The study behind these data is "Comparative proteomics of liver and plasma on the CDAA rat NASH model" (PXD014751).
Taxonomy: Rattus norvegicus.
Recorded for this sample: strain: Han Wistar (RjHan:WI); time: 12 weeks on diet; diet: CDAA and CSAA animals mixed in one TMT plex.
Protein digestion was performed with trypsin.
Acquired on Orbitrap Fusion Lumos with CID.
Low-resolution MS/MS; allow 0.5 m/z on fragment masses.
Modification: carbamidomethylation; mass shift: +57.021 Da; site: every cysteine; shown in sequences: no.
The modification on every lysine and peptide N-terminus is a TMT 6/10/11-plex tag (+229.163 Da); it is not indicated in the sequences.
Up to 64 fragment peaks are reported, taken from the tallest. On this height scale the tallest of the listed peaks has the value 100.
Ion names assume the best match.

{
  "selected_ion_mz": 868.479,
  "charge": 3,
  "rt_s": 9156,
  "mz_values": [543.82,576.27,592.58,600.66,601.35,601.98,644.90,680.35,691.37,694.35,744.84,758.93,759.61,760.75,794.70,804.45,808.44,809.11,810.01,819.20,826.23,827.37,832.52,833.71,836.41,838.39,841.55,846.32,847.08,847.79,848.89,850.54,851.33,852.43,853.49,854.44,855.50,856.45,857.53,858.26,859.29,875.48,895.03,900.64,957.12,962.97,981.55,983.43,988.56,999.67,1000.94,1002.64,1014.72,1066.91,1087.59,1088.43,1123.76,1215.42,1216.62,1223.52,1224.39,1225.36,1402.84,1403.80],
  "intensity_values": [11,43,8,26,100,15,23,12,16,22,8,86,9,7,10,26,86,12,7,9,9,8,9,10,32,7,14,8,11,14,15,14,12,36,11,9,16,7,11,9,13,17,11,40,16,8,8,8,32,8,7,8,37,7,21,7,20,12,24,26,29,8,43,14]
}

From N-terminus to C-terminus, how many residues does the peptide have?
It contains 19 residues.

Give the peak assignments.
ion	m/z
y5	576.27
y6	691.37
y7	804.45
y8	875.48
y9	988.56
y10	1087.59
y11	1216.62
y13	1402.84
y14++	759.61
y16++	1002.64
y17++	1066.91
y18++	1123.76
b5++	543.82
b6++	601.35
b7++	644.90
b8++	694.35
b9++	758.93
b10++	808.44
b12++	900.64
b13++	957.12
b14++	1014.72
b18++	1215.42
y10 M+1	1088.43
y13 M+1	1403.80

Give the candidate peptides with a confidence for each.
QLEKEDSVEVLAIDNTSVR - very strong

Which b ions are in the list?
b5, b6, b7, b8, b9, b10, b12, b13, b14 and b18.

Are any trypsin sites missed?
1 altogether: after K4.

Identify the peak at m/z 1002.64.
For m/z 1002.64, the assignment is y16++: the last 16 residues (KEDSVEVLAIDNTSVR), charge 2+.